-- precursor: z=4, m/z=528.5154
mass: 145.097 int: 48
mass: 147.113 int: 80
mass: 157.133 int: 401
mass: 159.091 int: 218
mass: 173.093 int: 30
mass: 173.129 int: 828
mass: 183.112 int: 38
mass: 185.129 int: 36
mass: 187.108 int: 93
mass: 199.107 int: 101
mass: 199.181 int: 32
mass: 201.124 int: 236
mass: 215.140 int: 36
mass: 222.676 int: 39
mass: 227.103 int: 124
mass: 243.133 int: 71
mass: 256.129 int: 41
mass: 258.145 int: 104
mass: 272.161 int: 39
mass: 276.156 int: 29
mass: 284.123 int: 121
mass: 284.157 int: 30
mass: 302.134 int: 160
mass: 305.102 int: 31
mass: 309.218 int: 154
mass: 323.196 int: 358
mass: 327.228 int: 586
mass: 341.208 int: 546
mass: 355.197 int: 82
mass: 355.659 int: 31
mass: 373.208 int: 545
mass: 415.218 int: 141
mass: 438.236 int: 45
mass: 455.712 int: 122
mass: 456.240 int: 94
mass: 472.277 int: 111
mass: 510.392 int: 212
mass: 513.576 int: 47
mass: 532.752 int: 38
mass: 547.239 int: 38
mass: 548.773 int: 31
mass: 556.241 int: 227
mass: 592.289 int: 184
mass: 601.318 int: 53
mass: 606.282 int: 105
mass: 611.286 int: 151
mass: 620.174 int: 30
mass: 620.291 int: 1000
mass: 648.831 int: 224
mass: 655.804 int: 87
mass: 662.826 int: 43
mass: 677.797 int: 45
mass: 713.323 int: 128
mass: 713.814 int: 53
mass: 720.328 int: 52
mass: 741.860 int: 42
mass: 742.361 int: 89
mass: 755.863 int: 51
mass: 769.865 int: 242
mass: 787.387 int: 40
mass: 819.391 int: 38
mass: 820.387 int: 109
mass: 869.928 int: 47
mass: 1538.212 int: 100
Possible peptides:
1. SLATTVLADPGFLWEVPEK with a calcium ion in place of two protons (+37.947 Da); the site is not settled: fairly confident, 90%
Protein: Fatty acid synthase (PSYICH_LOCUS15116, A0A9P0DBQ1)
Location: 1512-1530
Observed mass: 2110.032 Da
Ion assignments: 147.113 y1, 276.156 y2, 187.108 y3²⁺, 472.277 y4, 601.318 y5, 677.797 y11²⁺, 713.323 y12²⁺, 769.865 y13²⁺, 819.391 y14²⁺, 869.928 y15²⁺, 201.124 b2, 272.161 b3, 373.208 b4, 258.145 y2-H2O, 183.112 b2-H2O, 355.197 b4-H2O, 456.240 b5-H2O, 173.129 a2, 159.091 Imm-W

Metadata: The specimen is from Psylliodes chrysocephalus. Recorded for this sample: material: whole body, adult females (pool of 4). Proteolysis: trypsin. Instrument used: Q Exactive. Fragmentation used: HCD.